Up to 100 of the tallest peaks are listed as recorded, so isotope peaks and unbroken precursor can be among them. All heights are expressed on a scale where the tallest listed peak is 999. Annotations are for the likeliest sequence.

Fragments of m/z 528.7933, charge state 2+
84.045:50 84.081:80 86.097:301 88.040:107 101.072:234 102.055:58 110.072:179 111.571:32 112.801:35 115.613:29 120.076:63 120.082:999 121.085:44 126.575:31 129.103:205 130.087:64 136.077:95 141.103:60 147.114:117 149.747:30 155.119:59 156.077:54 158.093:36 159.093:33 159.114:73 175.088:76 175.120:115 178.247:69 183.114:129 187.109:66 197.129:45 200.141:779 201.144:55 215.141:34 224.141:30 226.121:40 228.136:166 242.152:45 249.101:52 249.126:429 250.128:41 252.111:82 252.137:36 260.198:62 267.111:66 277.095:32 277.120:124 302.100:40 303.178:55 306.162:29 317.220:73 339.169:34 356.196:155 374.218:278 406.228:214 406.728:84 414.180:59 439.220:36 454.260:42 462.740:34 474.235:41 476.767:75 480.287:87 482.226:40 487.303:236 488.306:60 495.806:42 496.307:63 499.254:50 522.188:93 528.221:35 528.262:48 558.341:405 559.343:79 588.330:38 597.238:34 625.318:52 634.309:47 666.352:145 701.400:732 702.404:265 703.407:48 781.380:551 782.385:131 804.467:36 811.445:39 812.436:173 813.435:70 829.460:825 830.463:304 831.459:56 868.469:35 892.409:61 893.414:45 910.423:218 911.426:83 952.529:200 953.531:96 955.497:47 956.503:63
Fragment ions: 829.460 = y7, 200.141 = a2, 701.400 = y6, 558.341 = y5, 830.463 = y7 isotope, 86.097 = imm(L/I), 374.218 = y3, 702.404 = y6 isotope, 487.303 = y4, 101.072 = imm(Q), 406.228 = y7-H2O^2+, 812.436 = y7-NH3, 228.136 = b2, 356.196 = b3, 666.352 = b6-NH3, 175.120 = y1, 406.728 = y7-H2O^2+ isotope, 559.343 = y5 isotope, 813.435 = y7-NH3 isotope, 488.306 = y4 isotope, 831.459 = y7 2nd isotope, 303.178 = y2, 201.144 = a2 isotope, 499.254 = b4, 84.045 = imm(Q-NH3), 703.407 = y6 2nd isotope, 242.152 = internal LQ, 482.226 = b4-NH3, 811.445 = y7-H2O, 158.093 = y1-NH3, 339.169 = b3-NH3
Likeliest peptide: NLQE[Methyl]ALAQR
Confidence in the match: probable
Mods: methylation on E4
Monoisotopic mass: 1055.5724 Da
Mass error: -0.3 ppm
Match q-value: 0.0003
Precursor neutral mass: 1055.572 Da

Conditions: The sample comes from Prevotella intermedia ATCC 25611 = DSM 20706. Sample conditions: strain: ATCC 25611. The protease used was trypsin. Acquisition instrument: Orbitrap Fusion Lumos.